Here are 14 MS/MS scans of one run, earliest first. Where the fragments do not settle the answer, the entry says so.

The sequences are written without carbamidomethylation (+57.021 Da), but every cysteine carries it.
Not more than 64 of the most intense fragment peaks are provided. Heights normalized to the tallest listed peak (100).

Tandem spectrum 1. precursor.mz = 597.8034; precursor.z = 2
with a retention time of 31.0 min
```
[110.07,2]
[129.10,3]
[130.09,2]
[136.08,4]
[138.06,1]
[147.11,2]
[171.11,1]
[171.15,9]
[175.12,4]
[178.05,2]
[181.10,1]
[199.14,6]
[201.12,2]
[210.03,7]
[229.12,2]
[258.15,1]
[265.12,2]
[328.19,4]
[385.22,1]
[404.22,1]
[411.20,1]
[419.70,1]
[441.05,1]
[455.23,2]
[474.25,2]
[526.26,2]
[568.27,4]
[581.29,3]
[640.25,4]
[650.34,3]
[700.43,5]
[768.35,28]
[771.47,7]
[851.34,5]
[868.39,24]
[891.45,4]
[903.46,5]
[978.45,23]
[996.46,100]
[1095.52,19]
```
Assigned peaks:
mz,ion
147.11,y1+
568.27,y5+
768.35,y7+
996.46,y9+
1095.52,y10+
199.14,b2+
328.19,b3+
129.10,y1-H2O+
130.09,y1-NH3+
978.45,y9-H2O+
171.15,a2+
171.11,internal-VA
201.12,internal-VE-CO
229.12,internal-VE
Proposed sequence: VVEVAEAAQEK with a sodium ion in place of a proton (+21.982 Da) (unlocalised) (high, 90%)

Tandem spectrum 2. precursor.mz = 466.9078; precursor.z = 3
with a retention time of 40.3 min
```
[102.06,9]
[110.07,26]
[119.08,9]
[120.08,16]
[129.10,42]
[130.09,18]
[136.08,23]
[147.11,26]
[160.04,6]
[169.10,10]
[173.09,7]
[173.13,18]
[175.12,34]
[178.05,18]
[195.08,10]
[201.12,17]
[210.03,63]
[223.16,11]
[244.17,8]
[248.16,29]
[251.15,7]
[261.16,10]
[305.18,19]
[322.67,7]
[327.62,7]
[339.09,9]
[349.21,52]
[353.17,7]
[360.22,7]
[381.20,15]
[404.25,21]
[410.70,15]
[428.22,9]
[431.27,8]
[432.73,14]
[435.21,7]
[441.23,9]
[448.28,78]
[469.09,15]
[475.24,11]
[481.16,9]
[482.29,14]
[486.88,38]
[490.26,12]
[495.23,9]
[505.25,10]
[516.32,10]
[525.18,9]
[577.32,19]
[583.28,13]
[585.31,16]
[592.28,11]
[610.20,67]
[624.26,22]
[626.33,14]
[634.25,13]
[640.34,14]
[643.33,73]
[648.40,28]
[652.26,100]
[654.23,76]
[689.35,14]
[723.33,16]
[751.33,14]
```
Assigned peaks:
mz,ion
147.11,y1+
248.16,y2+
349.21,y3+
448.28,y4+
648.40,y6+
585.31,y11++
652.26,b6+
751.33,b7+
129.10,y1-H2O+
130.09,y1-NH3+
634.25,b6-H2O+
624.26,a6+
723.33,a7+
102.06,imm(E)
Proposed sequence: TQEAAEVTVVTTK, carrying a sodium ion in place of a proton (+21.982 Da) at an undetermined site (high, 90%)

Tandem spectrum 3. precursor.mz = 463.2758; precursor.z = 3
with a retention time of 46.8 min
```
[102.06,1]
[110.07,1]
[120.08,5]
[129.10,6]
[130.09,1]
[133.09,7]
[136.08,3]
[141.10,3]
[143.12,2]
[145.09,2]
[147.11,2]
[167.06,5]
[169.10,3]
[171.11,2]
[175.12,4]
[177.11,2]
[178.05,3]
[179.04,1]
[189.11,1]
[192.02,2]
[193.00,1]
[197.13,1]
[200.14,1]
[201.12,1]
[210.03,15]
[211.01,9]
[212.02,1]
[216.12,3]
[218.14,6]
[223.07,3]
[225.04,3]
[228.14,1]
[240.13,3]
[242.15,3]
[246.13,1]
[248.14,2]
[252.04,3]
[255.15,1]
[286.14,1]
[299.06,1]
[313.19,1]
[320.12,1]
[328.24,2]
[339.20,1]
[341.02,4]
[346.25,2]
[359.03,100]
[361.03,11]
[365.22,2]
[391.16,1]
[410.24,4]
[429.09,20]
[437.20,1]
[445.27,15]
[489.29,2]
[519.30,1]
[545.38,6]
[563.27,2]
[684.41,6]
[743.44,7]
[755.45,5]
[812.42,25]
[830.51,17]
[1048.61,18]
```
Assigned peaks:
mz,ion
147.11,y1+
346.25,y3+
545.38,y5+
830.51,y8+
489.29,y9++
1048.61,y10+
169.10,b2+
240.13,b3+
339.20,b4+
410.24,b5+
129.10,y1-H2O+
130.09,y1-NH3+
200.14,y2-H2O+
201.12,y2-NH3+
328.24,y3-H2O+
141.10,a2+
120.08,imm(F)
Proposed sequence: PAAVAFGDIAKKAK via the M+1 peak (very high, 99%)
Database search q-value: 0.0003
Residues the ladder does not order: P1-A2, G7-I9, A10-K11, K12-A13

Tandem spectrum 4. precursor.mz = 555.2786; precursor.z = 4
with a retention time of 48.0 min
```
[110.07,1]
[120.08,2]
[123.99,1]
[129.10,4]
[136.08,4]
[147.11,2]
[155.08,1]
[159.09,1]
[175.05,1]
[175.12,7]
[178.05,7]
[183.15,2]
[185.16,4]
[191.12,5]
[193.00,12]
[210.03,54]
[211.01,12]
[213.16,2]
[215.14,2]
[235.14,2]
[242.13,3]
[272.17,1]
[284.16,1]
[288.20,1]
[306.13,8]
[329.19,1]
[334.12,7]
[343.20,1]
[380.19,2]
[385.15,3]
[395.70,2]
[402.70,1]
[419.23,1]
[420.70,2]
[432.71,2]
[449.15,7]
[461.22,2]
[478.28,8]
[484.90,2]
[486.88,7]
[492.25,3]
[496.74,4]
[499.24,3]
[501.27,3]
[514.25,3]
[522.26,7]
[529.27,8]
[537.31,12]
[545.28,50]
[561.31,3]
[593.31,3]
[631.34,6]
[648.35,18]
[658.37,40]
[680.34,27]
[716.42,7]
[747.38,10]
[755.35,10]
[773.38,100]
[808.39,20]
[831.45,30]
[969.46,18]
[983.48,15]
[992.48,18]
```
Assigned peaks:
mz,ion
175.12,y1+
561.31,y6+
648.35,y7+
432.71,y9++
461.22,y10++
992.48,y11+
496.74,y11++
529.27,b5+
983.48,b9+
380.19,y8-H2O++
501.27,a5+
Proposed sequence: RESGVEDPLLEAGSESGGGSKR via the M+1 peak (high, 90%)
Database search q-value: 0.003
Residues the ladder does not order: R1-V5, E6-L9, L10-E11, S14-E15, G17-K21

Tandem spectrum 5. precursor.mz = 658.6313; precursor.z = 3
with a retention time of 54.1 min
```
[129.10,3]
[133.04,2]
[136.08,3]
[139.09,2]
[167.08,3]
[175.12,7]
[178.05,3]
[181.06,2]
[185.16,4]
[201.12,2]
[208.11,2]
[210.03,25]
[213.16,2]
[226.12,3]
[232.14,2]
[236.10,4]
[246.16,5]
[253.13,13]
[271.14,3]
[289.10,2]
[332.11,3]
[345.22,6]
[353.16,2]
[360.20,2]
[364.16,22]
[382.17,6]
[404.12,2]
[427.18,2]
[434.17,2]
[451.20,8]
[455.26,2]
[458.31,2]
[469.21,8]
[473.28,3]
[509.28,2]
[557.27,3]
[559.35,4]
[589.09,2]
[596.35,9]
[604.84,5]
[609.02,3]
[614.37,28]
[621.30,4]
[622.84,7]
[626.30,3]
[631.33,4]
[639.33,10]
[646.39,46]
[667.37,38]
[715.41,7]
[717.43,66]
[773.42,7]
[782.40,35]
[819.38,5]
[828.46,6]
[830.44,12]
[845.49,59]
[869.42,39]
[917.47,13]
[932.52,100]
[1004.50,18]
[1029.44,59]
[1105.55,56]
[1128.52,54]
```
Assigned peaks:
mz,ion
175.12,y1+
232.14,y2+
360.20,y3+
473.28,y4+
667.37,y6+
782.40,y7+
869.42,y8+
1029.44,y9+
1128.52,y10+
621.30,y11++
289.10,b2+
404.12,b3+
133.04,a1+
332.11,internal-DES
Proposed sequence: CQDESLIVCSN(+0.98)GHIQGR (very high, 99%)
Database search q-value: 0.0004
Residues the ladder does not order: C1-Q2, E4-L6, G12-H13

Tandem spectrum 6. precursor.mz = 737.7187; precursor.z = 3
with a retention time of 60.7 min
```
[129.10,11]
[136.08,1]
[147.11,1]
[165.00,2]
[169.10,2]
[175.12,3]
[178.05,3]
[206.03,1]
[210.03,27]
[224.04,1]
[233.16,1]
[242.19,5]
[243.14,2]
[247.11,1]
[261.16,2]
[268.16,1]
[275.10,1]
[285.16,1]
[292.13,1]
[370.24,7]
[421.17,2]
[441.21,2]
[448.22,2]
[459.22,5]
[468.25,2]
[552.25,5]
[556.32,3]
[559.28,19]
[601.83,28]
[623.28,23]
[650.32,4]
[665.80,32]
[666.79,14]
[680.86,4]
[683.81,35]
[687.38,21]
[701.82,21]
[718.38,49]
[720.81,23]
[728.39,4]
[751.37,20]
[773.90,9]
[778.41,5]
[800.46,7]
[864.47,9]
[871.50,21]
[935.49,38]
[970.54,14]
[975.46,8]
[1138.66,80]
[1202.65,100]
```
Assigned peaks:
mz,ion
175.12,y1+
552.25,y4+
623.28,y5+
751.37,y6+
864.47,y7+
935.49,y8+
468.25,y8++
1202.65,y11+
601.83,y11++
680.86,y13++
773.90,y15++
242.19,b2+
370.24,b3+
559.28,y5-CH4SO+
687.38,y6-CH4SO+
871.50,y8-CH4SO+
1138.66,y11-CH4SO+
975.46,y18-NH3++
459.22,b8-H2O++
268.16,internal-PAV
421.17,internal-QYE
448.22,internal-KATM(+15.99)
136.08,imm(Y)
Proposed sequence: LKQYEADSAPAVALKATM(+15.99)ER via the M+3 peak (very high, 99%)
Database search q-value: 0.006
Residues the ladder does not order: L1-K2, Y4-E5, A6-D7, S8-A9, P10-V12, T17-E19

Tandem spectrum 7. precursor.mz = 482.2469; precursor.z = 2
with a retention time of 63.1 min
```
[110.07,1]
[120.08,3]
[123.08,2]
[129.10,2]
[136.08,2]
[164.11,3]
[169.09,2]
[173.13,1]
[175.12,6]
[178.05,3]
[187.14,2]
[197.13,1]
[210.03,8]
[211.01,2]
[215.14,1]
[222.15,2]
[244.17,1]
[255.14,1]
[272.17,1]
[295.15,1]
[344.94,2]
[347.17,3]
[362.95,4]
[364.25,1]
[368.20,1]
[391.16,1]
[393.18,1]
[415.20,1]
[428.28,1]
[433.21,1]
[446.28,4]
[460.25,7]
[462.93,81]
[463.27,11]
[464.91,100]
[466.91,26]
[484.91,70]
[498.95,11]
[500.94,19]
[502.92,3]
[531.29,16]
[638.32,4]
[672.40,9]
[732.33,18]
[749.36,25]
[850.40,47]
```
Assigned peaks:
mz,ion
175.12,y1+
347.17,y3+
460.25,y4+
531.29,y5+
749.36,y6+
850.40,y7+
215.14,b2+
433.21,b3+
732.33,y6-NH3+
197.13,b2-H2O+
415.20,b3-H2O+
187.14,a2+
391.16,internal-TW(+31.99)A
Proposed sequence: ITW(+31.99)AIGDR (high, 90%)
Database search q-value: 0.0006
Residues the ladder does not order: G6-D7

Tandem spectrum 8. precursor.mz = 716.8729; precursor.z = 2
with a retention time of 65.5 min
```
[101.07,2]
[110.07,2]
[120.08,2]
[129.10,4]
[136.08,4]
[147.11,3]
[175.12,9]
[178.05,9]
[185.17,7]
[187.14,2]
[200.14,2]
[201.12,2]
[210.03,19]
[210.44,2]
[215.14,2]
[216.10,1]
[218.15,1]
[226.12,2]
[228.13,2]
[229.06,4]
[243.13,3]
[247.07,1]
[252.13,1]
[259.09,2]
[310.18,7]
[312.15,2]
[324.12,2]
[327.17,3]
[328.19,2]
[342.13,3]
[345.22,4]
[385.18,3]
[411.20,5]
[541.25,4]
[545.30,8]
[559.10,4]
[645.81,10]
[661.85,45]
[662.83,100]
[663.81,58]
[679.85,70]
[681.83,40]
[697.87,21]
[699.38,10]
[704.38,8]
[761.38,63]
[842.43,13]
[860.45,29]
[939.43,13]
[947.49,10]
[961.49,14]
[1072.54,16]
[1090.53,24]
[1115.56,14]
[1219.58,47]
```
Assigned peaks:
mz,ion
175.12,y1+
545.30,y4+
761.38,y6+
860.45,y7+
961.49,y8+
1090.53,y9+
1219.58,y10+
842.43,y7-H2O+
1072.54,y9-H2O+
185.17,a2+
101.07,imm(Q)
Proposed sequence: VLEETVSELQER via the M+1 peak (very high, 99%)
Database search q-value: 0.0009
Residues the ladder does not order: V1-L2, S7-E8, L9-E11

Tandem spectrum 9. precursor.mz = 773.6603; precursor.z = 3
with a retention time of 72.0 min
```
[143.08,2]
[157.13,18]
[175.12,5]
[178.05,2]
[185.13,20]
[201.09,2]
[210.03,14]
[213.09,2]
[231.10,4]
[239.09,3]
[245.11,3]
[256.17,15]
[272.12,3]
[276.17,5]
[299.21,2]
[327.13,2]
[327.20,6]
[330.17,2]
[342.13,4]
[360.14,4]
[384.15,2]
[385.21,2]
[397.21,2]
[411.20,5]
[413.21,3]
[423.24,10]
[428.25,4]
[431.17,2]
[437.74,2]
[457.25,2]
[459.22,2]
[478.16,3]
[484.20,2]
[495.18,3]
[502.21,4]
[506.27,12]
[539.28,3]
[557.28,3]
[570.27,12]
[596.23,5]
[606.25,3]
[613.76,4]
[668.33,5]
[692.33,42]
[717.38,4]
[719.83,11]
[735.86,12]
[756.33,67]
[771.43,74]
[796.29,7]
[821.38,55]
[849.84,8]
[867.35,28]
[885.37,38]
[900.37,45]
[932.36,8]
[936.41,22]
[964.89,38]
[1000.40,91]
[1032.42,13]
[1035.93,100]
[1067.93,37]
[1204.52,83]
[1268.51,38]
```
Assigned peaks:
mz,ion
175.12,y1+
276.17,y2+
423.24,y3+
570.27,y4+
756.33,y6+
885.37,y7+
1000.40,y8+
606.25,y10++
1268.51,y11+
932.36,y16++
1067.93,y19++
185.13,b2+
256.17,b3+
327.20,b4+
506.27,y4-CH4SO+
692.33,y6-CH4SO+
821.38,y7-CH4SO+
936.41,y8-CH4SO+
1204.52,y11-CH4SO+
900.37,y16-CH4SO++
1035.93,y19-CH4SO++
539.28,b6-H2O+
157.13,a2+
299.21,a4+
143.08,internal-AA
201.09,internal-AE
213.09,internal-ET-H2O
231.10,internal-ET
272.12,internal-AAE
327.13,internal-PND
384.15,internal-DGPN
Proposed sequence: ALAAETEVEDGPNDEGEM(+15.99)FTR plus a sodium ion in place of a proton (+21.982 Da), site not determined (high, 90%)

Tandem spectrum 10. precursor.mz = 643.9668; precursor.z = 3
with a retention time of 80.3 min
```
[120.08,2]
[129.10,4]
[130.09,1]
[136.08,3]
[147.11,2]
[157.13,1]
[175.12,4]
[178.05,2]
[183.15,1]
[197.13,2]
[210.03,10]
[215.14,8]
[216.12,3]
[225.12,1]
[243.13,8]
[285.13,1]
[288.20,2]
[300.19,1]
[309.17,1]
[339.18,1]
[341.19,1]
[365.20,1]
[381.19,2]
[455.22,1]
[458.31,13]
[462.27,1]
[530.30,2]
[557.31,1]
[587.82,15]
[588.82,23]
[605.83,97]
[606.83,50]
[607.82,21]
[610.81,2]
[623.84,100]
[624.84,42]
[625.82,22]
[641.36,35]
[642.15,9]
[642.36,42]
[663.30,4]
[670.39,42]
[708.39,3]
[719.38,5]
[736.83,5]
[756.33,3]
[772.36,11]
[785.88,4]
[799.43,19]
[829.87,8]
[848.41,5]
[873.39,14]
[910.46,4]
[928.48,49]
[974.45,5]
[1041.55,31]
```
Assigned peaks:
mz,ion
175.12,y1+
462.27,y4+
719.38,y7+
663.30,y13++
736.83,y14++
772.36,y15++
829.87,y16++
873.39,y17++
848.41,b9+
157.13,a2+
120.08,imm(F)
Proposed sequence: LASDAFGSVPDEDAATSVR with a sodium ion in place of a proton (+21.982 Da) (unlocalised) (low, 40%) / anything else (low, 60%)

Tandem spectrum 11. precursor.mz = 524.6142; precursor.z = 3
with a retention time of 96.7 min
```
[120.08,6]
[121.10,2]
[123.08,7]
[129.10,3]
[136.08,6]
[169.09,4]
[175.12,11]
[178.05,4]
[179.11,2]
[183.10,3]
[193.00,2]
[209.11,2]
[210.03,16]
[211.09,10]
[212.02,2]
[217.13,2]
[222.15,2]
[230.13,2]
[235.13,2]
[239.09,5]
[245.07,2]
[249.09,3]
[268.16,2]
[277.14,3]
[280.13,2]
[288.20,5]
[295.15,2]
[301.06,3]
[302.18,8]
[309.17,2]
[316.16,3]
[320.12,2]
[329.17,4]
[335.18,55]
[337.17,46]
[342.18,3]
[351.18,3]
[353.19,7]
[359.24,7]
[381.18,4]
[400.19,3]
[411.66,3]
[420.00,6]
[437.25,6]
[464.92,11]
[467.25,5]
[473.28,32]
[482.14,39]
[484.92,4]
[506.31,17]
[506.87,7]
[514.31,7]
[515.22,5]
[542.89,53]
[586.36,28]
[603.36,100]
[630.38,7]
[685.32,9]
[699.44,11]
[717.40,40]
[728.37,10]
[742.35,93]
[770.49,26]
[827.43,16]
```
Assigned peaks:
mz,ion
175.12,y1+
288.20,y2+
359.24,y3+
506.31,y4+
603.36,y5+
302.18,y5++
717.40,y6+
400.19,b4+
515.22,b5+
685.32,b7+
742.35,b8+
316.16,internal-PFA
120.08,imm(F)
Proposed sequence: AN(+0.98)GRDAVGINPFAIR (high, 95%)
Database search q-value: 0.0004
Residues the ladder does not order: A1-R4, A6-V7

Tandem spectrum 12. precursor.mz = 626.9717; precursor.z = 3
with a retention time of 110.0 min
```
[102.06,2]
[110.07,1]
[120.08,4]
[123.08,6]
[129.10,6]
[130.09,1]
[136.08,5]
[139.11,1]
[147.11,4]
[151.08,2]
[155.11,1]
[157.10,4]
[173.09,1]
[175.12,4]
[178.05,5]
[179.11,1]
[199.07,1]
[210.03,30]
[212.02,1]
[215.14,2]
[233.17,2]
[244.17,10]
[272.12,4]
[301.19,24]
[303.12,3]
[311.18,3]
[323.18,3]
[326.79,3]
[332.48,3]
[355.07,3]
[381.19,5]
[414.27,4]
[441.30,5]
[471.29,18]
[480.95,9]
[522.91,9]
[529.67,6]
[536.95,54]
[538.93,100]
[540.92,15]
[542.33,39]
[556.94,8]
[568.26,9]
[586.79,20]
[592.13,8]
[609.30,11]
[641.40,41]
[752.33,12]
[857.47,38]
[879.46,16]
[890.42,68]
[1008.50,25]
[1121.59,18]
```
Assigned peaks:
mz,ion
147.11,y1+
244.17,y2+
301.19,y3+
414.27,y4+
471.29,y5+
542.33,y6+
641.40,y7+
857.47,y9+
1008.50,y10+
1121.59,y11+
890.42,y18++
157.10,b2+
272.12,b3+
130.09,y1-NH3+
129.10,a2+
173.09,internal-AT
102.06,imm(E)
Proposed sequence: VGDATENALESEVAGLGPK, carrying a sodium ion in place of a proton (+21.982 Da) at an undetermined site (high, 90%)

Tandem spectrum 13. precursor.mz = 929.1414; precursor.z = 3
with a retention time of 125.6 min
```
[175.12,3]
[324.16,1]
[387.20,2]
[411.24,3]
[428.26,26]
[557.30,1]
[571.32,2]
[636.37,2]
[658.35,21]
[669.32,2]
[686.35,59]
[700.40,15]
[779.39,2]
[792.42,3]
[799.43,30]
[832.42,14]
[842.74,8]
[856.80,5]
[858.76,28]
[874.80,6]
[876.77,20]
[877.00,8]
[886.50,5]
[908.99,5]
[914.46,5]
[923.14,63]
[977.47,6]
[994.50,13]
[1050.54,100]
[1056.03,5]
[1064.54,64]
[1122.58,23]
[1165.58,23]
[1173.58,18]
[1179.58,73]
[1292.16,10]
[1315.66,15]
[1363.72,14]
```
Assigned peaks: none made
Proposed sequence: unidentified

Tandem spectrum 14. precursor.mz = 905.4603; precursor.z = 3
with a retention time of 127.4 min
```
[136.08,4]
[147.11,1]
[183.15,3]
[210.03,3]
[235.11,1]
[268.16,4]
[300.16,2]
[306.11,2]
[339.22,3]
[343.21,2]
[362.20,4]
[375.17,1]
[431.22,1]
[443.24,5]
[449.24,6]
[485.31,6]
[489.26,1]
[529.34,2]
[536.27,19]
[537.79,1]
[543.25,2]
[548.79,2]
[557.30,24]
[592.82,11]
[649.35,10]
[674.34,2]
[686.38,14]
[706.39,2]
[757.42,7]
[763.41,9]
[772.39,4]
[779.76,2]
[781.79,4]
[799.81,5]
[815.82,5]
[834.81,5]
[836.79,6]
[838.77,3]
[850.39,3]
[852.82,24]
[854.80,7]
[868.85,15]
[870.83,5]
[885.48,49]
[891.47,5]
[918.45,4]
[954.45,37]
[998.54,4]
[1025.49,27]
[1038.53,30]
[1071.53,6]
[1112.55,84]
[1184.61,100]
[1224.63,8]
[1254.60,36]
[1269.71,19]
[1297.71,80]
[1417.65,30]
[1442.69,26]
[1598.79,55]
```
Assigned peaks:
mz,ion
147.11,y1+
362.20,y3+
449.24,y4+
536.27,y5+
649.35,y6+
954.45,y8+
1025.49,y9+
1254.60,y12+
1417.65,y13+
686.38,b6+
757.42,b7+
885.48,b8+
443.24,b8++
557.30,b10++
1184.61,b11+
592.82,b11++
1297.71,b12+
431.22,y4-H2O+
850.39,y7-NH3+
548.79,b10-NH3++
1269.71,a12+
235.11,internal-YA
300.16,internal-LDA
306.11,internal-SW(+31.99)
136.08,imm(Y)
Proposed sequence: ILRSTDAQLDALYAASASW(+31.99)LSSSQK (high, 90%)
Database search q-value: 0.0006
Residues the ladder does not order: I1-D6, L9-D10, A14-S16, S18-W19, S23-Q24

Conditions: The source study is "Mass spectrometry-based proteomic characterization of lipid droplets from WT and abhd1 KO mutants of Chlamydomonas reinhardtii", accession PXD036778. Sample organism: Chlamydomonas reinhardtii. Recorded for this sample: material: isolated lipid droplets; treatment: nitrogen starvation; genotype: wild type. Peptides were produced with trypsin as the protease. The experiment used Q Exactive HF as its mass spectrometer.